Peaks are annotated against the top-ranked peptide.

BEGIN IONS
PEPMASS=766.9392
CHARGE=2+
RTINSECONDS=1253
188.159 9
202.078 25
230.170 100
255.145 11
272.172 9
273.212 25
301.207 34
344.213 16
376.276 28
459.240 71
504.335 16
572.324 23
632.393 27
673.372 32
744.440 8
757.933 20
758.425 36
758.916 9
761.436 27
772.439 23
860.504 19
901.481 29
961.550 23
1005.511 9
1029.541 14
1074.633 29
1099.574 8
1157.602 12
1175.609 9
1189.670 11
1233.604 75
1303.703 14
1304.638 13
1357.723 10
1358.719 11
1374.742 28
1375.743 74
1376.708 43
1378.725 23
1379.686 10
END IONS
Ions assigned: none
Peptide: unknown
Precursor neutral mass: 1531.864 Da

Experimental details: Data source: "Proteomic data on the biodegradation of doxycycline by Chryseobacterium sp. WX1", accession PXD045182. The sample was prepared from Chryseobacterium sp. P567. Recorded for this sample: strain: WX1; material: cells; time: 24 h; medium: doxycycline degradation medium. Proteolytic enzyme: trypsin. The peptide ions were fragmented by HCD; the mass spectrometer was Orbitrap Exploris 480.